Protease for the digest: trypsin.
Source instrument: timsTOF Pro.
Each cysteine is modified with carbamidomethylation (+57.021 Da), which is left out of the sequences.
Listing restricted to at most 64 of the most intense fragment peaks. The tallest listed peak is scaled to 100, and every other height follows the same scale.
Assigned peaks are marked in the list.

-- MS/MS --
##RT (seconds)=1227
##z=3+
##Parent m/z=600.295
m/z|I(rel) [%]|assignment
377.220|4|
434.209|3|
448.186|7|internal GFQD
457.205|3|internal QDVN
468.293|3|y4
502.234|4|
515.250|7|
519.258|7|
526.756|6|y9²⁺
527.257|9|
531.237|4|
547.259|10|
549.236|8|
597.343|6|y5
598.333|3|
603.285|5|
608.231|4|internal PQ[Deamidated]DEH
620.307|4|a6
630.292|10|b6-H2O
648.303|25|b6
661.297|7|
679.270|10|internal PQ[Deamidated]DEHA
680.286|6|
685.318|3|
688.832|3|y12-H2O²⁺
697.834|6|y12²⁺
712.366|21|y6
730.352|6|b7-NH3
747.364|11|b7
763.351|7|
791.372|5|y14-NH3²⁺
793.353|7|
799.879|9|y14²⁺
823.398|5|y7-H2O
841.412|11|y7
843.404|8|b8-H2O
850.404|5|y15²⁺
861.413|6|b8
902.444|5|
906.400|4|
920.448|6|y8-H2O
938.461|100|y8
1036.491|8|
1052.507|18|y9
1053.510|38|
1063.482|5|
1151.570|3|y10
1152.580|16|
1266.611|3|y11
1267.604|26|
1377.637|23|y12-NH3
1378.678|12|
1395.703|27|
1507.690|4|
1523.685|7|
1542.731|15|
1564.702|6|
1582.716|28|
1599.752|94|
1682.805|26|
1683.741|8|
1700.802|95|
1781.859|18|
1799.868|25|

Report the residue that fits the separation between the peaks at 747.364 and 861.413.
Taking the difference yields 114.049, in agreement with asparagine (N), residue mass 114.043.

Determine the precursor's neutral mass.
1797.863 Da, where the mass equals 3 times (m/z − 1.00728).

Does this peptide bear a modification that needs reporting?
Reportable modification: yes; deamidation on Q10.

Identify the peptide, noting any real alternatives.
VTGFQDVNPQ[Deamidated]DEHALK [almost certain]

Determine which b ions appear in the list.
b6, b7 and b8.

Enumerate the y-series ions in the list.
y4, y5, y6, y7, y8, y9, y10, y11, y12, y14 and y15.

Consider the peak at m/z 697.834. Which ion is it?
Ion y12²⁺ is the peak at m/z 697.834: the last 12 residues (QDVNPQDEHALK), charge 2+.

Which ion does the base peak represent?
You are looking at y8 at m/z 938.461, which corresponds to the last 8 residues (PQDEHALK), charge 1+.